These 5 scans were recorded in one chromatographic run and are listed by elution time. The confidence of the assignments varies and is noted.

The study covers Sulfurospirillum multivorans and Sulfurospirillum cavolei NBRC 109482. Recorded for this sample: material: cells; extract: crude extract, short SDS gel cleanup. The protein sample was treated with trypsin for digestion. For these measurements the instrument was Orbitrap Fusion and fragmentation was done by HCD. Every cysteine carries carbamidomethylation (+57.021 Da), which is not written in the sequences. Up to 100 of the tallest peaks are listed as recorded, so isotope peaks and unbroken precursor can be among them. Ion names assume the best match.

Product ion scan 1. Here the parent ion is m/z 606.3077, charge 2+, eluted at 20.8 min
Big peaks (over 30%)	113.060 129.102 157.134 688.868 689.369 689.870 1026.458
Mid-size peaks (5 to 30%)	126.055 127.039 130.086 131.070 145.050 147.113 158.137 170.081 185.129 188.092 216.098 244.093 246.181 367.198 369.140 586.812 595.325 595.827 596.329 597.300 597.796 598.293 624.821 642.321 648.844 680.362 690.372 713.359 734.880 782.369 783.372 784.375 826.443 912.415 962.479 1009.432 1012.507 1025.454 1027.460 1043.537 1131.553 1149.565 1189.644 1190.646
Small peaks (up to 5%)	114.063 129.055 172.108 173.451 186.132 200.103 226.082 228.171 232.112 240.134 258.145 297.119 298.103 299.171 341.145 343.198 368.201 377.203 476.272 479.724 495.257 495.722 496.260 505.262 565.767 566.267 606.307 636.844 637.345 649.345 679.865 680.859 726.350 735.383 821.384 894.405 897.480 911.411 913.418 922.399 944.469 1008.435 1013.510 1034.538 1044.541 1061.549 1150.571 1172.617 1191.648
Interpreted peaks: 147.113 is y1, 377.203 is y3, 505.262 is y4, 642.321 is y5, 713.359 is y6, 826.443 is y7, 897.480 is y8, 1012.507 is y9, 200.103 is b2, 129.102 is y1-H2O, 130.086 is y1-NH3, 258.145 is y2-H2O, 297.119 is b3-H2O, 298.103 is b3-NH3, 369.140 is b4-NH3, 172.108 is a2, 597.300 is p-H2O^2, 606.307 is p^2, 1013.510 is y9 M+1
Top candidate: QADALAHQTEK
Match confidence: 0.99
Other possibilities: none found
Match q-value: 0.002; Source protein: Chaperone protein DnaK (dnaK, A0AA86AMD5); Protein positions: 532-542; Order not shown by the fragments: Q1-A2, T9-E10

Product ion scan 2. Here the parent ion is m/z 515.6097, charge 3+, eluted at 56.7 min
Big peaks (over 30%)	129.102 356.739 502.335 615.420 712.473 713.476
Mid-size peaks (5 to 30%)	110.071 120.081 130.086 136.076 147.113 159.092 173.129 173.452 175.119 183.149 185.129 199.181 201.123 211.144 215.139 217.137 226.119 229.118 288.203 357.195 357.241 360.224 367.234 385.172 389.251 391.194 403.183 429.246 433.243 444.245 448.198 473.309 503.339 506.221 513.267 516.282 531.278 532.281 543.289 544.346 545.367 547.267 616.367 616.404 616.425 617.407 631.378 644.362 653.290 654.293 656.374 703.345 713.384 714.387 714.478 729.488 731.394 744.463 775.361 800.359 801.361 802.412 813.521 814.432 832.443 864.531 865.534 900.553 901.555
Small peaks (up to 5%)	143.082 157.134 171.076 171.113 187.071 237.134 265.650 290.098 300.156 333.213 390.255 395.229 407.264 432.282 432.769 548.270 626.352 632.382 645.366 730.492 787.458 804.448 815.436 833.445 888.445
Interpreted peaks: 147.113 is y1, 429.246 is y4, 543.289 is y5, 656.374 is y6, 448.198 is b3, 547.267 is b4, 775.361 is b6, 888.445 is b7, 129.102 is y1-H2O, 130.086 is y1-NH3, 110.071 is Imm-H, 120.081 is Imm-F, 136.076 is Imm-Y, 548.270 is b4 M+1
Top candidate: FYHVPMILNPQGK at M+1
Match confidence: 0.90
Other possibilities: none found
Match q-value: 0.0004; Source protein: Glutamate--tRNA ligase (gltX2, A0AA86E0Z8); Protein positions: 224-236; Order not shown by the fragments: F1-H3, P5-M6, P10-G12

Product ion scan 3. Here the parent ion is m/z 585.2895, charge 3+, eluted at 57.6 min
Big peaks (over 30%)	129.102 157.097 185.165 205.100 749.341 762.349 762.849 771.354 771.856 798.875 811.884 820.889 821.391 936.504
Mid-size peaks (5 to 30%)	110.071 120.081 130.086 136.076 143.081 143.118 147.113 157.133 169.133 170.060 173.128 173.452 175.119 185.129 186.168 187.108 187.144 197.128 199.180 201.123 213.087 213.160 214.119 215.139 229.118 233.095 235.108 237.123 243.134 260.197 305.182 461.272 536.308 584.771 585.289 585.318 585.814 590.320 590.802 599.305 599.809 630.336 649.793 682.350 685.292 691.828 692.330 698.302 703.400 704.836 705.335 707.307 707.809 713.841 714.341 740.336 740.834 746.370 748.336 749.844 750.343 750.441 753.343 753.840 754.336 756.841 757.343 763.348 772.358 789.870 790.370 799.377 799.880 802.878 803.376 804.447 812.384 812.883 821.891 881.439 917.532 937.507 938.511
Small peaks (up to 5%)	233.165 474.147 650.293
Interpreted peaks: 147.113 is y1, 305.182 is y3, 461.272 is y5, 590.320 is y6, 703.400 is y7, 804.447 is y8, 917.532 is y9, 599.305 is y11^2, 713.841 is y13^2, 771.354 is y14^2, 820.889 is y15^2, 213.160 is b2, 129.102 is y1-H2O, 130.086 is y1-NH3, 704.836 is y13-H2O^2, 762.349 is y14-H2O^2, 811.884 is y15-H2O^2, 185.165 is a2, 585.289 is p^3, 157.097 is int. GV, 187.144 is int. IT-CO, 197.128 is int. IT-H2O, 214.119 is int. GVG, 215.139 is int. IT, 243.134 is int. IE, 186.168 is a2 M+1, 599.809 is y11^2 M+1, 705.335 is y13-H2O^2 M+1, 714.341 is y13^2 M+1, 762.849 is y14-H2O^2 M+1, 763.348 is y14-H2O^2 M+2, 771.856 is y14^2 M+1, 772.358 is y14^2 M+2, 812.384 is y15-H2O^2 M+1, 812.883 is y15-H2O^2 M+2, 821.391 is y15^2 M+1, 821.891 is y15^2 M+2
Top candidate: IVDNDEIITIEGVGTK plus a calcium ion in place of two protons (+37.947 Da), site not determined
Match confidence: 0.90
Other possibilities: none found
Source protein: Aldehyde oxidoreductase (SMUL_2101, A0AA86AMD8); Protein positions: 67-82

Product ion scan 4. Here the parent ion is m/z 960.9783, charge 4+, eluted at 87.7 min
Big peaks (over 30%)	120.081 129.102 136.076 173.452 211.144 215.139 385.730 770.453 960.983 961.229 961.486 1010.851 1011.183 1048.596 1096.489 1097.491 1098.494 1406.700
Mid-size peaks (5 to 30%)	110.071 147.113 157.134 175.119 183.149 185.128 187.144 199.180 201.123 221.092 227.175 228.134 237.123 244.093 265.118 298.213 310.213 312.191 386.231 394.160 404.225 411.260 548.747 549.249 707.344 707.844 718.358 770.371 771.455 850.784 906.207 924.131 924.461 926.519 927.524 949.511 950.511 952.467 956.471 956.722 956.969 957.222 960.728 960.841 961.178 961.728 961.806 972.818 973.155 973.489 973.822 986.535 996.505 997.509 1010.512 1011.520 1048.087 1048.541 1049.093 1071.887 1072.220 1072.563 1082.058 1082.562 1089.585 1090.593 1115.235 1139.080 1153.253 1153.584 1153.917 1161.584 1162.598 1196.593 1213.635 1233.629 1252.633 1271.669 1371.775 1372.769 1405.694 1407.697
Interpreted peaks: 175.119 is y1, 770.453 is y6, 385.730 is y6^2, 1161.584 is y9, 996.505 is y16^2, 1252.633 is y21^2, 972.818 is y25^3, 1010.512 is y26^3, 1071.887 is y28^3, 221.092 is b2, 956.471 is p-NH3^4, 960.728 is p^4, 298.213 is int. AII, 110.071 is Imm-H, 120.081 is Imm-F, 136.076 is Imm-Y, 386.231 is y6^2 M+1, 771.455 is y6 M+1, 956.722 is p-NH3^4 M+1, 956.969 is p-NH3^4 M+2, 957.222 is p-NH3^4 M+3, 960.983 is p^4 M+1, 961.229 is p^4 M+2, 961.486 is p^4 M+3, 973.155 is y25^3 M+1, 973.489 is y25^3 M+2, 973.822 is y25^3 M+3, 1010.851 is y26^3 M+1, 1011.183 is y26^3 M+2, 1011.520 is y26^3 M+3, 1072.220 is y28^3 M+1, 1072.563 is y28^3 M+2, 1162.598 is y9 M+1
Top candidate: YGYNEAIIFGHALDGNLHFVFTQAFEDPKEIQR at M+1
Match confidence: 0.75
Other possibilities: YGYNEAIIFGHALDGN[+0.9840]LHFVFTQAFEDPKEIQR 0.15
The 1 Da shift has two readings: isotope or deamidation.
Source protein: D-lactate dehydrogenase (cytochrome) (SMUL_0787, A0AA86DYV9); Protein positions: 425-457

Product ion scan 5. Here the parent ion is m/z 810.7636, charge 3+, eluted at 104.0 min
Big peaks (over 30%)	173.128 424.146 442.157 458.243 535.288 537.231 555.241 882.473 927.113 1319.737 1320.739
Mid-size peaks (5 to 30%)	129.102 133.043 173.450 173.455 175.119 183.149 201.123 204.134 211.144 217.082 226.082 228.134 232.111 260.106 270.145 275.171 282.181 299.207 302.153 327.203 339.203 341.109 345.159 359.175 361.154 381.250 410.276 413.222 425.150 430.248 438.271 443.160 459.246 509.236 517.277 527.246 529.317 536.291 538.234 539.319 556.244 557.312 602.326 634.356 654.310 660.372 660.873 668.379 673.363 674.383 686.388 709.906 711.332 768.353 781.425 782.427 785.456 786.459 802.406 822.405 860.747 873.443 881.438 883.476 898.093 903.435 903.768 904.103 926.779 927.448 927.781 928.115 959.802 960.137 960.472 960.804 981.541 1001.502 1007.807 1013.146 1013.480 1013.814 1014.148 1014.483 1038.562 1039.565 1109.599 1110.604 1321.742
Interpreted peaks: 204.134 is y2, 275.171 is y3, 535.288 is y5, 634.356 is y6, 781.425 is y7, 882.473 is y8, 981.541 is y9, 1038.562 is y10, 1109.599 is y11, 1319.737 is y13, 660.372 is y13^2, 709.906 is y14^2, 226.082 is b3, 341.109 is b4, 442.157 is b5, 555.241 is b6, 654.310 is b7, 711.332 is b8, 768.353 is b9, 881.438 is b10, 129.102 is y1-H2O, 424.146 is b5-H2O, 537.231 is b6-H2O, 527.246 is a6, 173.128 is int. VT-CO, 183.149 is int. PI-CO, 201.123 is int. VT, 211.144 is int. PI, 217.082 is int. DT, 228.134 is int. GGI, 282.181 is int. PIA, 302.153 is int. GIM, 327.203 is int. IVGG, 339.203 is int. PIAG, 359.175 is int. GGIM, 381.250 is int. VPIA, 438.271 is int. PIAGV, 539.319 is int. PIAGVT, 425.150 is b5-H2O M+1, 443.160 is b5 M+1, 536.291 is y5 M+1, 538.234 is b6-H2O M+1, 556.244 is b6 M+1, 660.873 is y13^2 M+1, 782.427 is y7 M+1, 883.476 is y8 M+1, 1039.565 is y10 M+1, 1110.604 is y11 M+1, 1320.739 is y13 M+1, 1321.742 is y13 M+2
Top candidate: GN[-17.0265]ADTIVGGIMVPIAGVTFVPYAGK
Match confidence: 0.70
Other possibilities: something else 0.30